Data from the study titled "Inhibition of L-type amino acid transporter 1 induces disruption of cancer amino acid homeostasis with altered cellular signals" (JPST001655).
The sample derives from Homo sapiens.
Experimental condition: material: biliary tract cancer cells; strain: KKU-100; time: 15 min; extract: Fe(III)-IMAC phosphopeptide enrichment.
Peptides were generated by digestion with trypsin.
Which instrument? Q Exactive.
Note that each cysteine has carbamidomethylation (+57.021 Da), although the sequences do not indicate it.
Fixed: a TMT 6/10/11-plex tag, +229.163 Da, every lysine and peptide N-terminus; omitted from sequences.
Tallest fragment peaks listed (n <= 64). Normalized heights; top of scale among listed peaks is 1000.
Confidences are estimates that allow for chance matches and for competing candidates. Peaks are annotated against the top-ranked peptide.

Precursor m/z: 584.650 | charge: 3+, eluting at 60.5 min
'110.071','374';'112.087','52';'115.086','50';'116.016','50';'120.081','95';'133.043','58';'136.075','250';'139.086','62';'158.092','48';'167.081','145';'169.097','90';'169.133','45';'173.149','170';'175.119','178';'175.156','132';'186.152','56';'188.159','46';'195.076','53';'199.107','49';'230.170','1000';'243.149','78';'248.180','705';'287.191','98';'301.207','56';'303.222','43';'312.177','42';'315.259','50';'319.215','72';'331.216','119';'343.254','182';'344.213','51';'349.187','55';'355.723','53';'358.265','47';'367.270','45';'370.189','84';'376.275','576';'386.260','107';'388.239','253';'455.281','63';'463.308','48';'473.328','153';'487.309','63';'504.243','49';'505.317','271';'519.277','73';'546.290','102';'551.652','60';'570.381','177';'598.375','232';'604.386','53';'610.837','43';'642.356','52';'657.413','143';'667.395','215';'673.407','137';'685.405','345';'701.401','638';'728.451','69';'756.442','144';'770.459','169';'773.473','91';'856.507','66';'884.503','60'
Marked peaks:
| m/z | ion |
|---|---|
| 376.275 | y(1) |
| 505.317 | y(2) |
| 604.386 | y(3) |
| 331.216 | b(1) |
| 388.239 | b(2) |
| 598.375 | b(4) |
| 685.405 | b(5) |
| 756.442 | b(6) |
| 884.503 | b(7) |
| 358.265 | y(1)-H2O |
| 487.309 | y(2)-H2O |
| 673.407 | y(4)-H3PO4 |
| 770.459 | y(5)-H3PO4 |
| 667.395 | b(5)-H2O |
| 303.222 | a(1) |
| 570.381 | a(4) |
| 657.413 | a(5) |
| 728.451 | a(6) |
| 856.507 | a(7) |
| 230.170 | intact tag |
First choice: TGPLSAQPS(+79.97)VEK
Conf.: 0.99
Close rivals: none close
Modified residues: phosphorylation on S9
Elemental formula: C68[13C]8H129N16[15N]2O26P
Theoretical neutral mass: 1750.9272 Da
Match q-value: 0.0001